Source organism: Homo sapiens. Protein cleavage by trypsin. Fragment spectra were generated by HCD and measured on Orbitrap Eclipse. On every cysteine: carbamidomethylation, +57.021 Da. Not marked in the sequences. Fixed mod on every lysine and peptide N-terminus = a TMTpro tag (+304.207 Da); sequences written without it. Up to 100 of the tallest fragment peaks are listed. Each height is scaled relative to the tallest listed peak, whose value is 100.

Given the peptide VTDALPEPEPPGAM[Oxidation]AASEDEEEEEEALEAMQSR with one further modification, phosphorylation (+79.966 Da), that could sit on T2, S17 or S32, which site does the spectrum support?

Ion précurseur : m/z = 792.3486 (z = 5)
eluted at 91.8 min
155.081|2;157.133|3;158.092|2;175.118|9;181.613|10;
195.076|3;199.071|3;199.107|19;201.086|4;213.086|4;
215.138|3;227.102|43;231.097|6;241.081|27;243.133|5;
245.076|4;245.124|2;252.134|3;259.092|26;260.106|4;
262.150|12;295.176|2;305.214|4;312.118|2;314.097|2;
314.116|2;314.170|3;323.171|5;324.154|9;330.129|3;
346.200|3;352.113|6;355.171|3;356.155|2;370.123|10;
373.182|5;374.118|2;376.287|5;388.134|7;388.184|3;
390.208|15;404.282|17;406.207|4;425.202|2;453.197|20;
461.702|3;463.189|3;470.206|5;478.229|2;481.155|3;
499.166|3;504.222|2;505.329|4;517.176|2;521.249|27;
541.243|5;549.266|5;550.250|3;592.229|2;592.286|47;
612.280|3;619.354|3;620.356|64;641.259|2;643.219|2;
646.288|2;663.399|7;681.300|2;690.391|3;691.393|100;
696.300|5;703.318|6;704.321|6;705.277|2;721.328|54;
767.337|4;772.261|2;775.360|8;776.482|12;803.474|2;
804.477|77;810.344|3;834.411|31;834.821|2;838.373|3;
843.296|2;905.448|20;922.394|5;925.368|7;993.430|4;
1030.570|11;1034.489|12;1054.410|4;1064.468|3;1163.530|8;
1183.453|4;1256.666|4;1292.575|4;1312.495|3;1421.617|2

VTDALPEPEPPGAM[Oxidation]AAS[Phospho]EDEEEEEEALEAMQSR, with S17 as the site. b_3 at 620.356, b_4 at 691.393 and b_5 at 804.477: consistent with S17, not with T2. Placement on S17 fits y_5 at 592.286, y_6 at 721.328 and y_7 at 834.411; placement on S32 does not.

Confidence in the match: firm, 99%
Assigned peaks:
PG internal	155.08
y_1-NH3	158.09
y_1	175.12
PE-CO internal	199.11
EA internal	201.09
LE-CO internal	215.14
PE internal	227.10
EE-CO internal	231.10
EE-H2O internal	241.08
LE internal	243.13
ED internal	245.08
y_2-NH3	245.12
PPG internal	252.13
EE internal	259.09
MQ internal	260.11
y_2	262.15
cleaved tag	305.21
EEA-H2O internal	312.12
EAL internal	314.17
PPGA internal	323.17
PEP internal	324.15
EEA internal	330.13
EEE-H2O internal	370.12
y_3-NH3	373.18
EDE internal	374.12
a_1	376.29
EEE internal	388.13
y_3	390.21
b_1	404.28
PEPE internal	453.20
PPGAM[Oxidation] internal	470.21
PEPPG internal	478.23
y_4-NH3	504.22
b_2	505.33
EEEE internal	517.18
y_4	521.25
PPGAM[Oxidation]A internal	541.24
PEPPGA internal	549.27
PEPEP internal	550.25
y_5	592.29
b_3	620.36
a_4	663.40
b_4	691.39
y_6-H2O	703.32
y_6	721.33
a_5	776.48
b_5	804.48
y_7	834.41
y_8	905.45
b_7	1030.57
y_9	1034.49
y_10	1163.53
b_9	1256.67
y_11	1292.58
y_12	1421.62